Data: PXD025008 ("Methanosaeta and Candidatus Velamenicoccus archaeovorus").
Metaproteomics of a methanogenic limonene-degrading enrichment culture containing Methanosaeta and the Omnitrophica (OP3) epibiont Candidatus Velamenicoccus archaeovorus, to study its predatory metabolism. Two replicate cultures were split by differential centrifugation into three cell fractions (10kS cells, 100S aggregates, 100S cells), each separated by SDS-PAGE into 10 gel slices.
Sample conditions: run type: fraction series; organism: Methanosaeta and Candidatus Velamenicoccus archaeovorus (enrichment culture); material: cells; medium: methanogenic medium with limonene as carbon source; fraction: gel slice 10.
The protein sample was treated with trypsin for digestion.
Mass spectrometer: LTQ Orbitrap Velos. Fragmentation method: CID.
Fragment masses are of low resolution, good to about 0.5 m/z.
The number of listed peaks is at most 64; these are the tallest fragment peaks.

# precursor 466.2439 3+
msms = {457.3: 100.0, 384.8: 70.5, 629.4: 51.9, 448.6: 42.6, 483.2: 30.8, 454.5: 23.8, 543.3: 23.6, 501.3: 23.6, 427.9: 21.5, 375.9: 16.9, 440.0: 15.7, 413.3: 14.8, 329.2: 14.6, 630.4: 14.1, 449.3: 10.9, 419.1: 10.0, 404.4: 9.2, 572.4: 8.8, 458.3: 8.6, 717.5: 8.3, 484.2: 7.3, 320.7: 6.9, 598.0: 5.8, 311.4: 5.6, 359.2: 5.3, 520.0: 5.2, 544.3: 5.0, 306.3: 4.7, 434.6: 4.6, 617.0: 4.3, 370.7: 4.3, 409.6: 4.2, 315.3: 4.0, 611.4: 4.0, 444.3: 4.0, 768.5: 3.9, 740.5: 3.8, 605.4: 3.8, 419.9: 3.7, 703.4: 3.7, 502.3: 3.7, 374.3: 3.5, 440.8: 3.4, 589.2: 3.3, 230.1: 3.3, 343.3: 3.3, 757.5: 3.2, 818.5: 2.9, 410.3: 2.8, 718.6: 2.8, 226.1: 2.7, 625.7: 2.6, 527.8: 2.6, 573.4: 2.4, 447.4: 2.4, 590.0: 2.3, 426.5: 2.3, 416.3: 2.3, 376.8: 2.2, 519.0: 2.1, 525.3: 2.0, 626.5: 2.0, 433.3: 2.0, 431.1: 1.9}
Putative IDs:
- SDRPSPQGAGTPVK	very high, 99%
Modifications: none | Formula: C58H97N19O21 | Mass error: -0.6 ppm | Share of listed intensity explained: 53% | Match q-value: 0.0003
Explained peaks: y7^2+ at 315.3, y3 at 343.3, b3 at 359.2, b7-H2O^2+ at 375.9, b7^2+ at 384.8, b8-H2O^2+ at 404.4, b8^2+ at 413.3, y9^2+ at 427.9, b9-H2O^2+ at 440.0, y4 at 444.3, b9^2+ at 448.6, y5 at 501.3, y5 M+1 at 502.3, b5-H2O at 525.3, b11^2+ at 527.8, b5 at 543.3, b5 M+1 at 544.3, y6 at 572.4, y6 M+1 at 573.4, y12^2+ at 598.0, y7 at 629.4, y7 M+1 at 630.4, y8 at 757.5, b7 at 768.5